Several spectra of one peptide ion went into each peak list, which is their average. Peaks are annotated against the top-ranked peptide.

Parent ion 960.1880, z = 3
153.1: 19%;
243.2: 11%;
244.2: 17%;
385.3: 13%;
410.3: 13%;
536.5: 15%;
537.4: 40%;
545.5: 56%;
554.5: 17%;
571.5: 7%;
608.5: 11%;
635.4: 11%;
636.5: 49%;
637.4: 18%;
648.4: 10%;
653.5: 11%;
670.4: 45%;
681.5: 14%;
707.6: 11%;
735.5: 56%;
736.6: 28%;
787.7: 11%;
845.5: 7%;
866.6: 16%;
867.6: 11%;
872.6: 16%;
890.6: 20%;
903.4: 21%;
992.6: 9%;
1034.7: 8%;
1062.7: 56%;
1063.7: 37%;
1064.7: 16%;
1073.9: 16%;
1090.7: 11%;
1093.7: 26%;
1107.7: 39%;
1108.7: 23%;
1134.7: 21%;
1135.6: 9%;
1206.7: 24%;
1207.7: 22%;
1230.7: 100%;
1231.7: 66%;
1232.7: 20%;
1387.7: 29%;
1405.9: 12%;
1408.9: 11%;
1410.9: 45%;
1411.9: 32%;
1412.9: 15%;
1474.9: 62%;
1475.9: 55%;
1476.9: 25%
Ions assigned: 244.2 = y2 | 866.6 = y8 | 1062.7 = y10 | 1230.7 = y12 | 1474.9 = y14 | 787.7 = y15^2 | 670.4 = b7 | 1107.7 = b12 | 554.5 = b12^2 | 1206.7 = b13 | 653.5 = b14^2 | 153.1 = b2-18 | 1090.7 = b12-17 | 867.6 = y8 isotope | 1063.7 = y10 isotope | 1108.7 = b12 isotope | 1207.7 = b13 isotope | 1231.7 = y12 isotope | 1475.9 = y14 isotope
Likeliest peptide: IGGQSVQPPATAVVVPM(ox)PAPVSVHTTPPK
Match probability: 90%
Modifications: oxidation on M17 | Chemical formula: C129H212N34O38S | Share of listed intensity explained: 47% | Backbone bonds with an ion: 9 of 28 | Stretches of unproven order: I1-Q7, P8-A12, P16-M17, P18-A19, P20-V21, S22-P27, P28-K29

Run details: Sample source (organism): Zea mays. Dissociation method: HCD. Fragment tolerance: 0.5 m/z.